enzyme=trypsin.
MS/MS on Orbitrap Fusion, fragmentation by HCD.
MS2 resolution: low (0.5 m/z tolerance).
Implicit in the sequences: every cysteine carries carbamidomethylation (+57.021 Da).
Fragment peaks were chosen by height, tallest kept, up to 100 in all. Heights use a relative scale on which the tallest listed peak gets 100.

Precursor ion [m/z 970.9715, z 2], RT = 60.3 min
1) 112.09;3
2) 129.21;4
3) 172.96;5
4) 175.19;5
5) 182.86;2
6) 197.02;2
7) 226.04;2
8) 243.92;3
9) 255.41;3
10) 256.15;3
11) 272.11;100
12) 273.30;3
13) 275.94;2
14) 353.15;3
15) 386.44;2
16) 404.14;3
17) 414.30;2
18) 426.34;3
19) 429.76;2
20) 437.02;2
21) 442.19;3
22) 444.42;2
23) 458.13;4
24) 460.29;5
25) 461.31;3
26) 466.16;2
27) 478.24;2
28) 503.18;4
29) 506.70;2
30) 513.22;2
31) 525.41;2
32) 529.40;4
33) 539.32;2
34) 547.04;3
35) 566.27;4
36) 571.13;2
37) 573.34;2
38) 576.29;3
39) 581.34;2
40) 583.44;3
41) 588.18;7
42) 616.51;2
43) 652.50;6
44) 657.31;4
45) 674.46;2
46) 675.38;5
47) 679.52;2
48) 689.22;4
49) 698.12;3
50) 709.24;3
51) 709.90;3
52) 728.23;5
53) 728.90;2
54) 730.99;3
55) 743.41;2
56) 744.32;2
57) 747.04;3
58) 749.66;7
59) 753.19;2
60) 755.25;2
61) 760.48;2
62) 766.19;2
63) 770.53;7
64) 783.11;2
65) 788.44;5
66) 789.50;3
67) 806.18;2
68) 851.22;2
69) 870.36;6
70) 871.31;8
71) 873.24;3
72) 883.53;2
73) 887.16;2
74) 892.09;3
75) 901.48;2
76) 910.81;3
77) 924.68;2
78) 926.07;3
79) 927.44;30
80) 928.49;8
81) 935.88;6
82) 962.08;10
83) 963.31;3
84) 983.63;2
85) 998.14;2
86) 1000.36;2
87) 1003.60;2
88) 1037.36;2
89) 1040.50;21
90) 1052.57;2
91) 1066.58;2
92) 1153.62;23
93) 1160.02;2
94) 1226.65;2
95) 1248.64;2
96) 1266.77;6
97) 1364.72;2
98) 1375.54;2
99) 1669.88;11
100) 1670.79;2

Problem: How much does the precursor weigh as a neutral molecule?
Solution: The m/z less the proton mass (1.00728), all multiplied by 2, is 1939.928 Da.

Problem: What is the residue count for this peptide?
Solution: The peptide has 18 residues.

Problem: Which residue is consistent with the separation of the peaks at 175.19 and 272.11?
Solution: For a gap of 96.92, the match is proline (P), with residue mass 97.05.

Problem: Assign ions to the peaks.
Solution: 272.11 = y2, 927.44 = y9, 1153.62 = y11, 1040.50 = y10, 1669.88 = b16, 962.08 = parent-H2O 2+, 928.49 = y9 13C, 770.53 = b7-H2O, 870.36 = y8, 1266.77 = y12, 652.50 = y6, 175.19 = y1, 788.44 = b7, 675.38 = b6, 657.31 = b6-H2O, 789.50 = b7 13C, 576.29 = a5, 426.34 = b4-H2O, 581.34 = y5, 760.48 = a7, 1670.79 = b16 13C, 901.48 = b8, 883.53 = b8-H2O

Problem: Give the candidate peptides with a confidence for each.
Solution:
- TVQDCAILLGSMAGHDPR (prob. 0.99)

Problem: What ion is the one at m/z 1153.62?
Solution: The signal at m/z 1153.62 is annotated y11: the last 11 residues (LLGSMAGHDPR), charge 1+.

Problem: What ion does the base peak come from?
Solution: The ion at m/z 272.11 is y2, corresponding to the last 2 residues (PR), charge 1+.

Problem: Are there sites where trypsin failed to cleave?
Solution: It has none.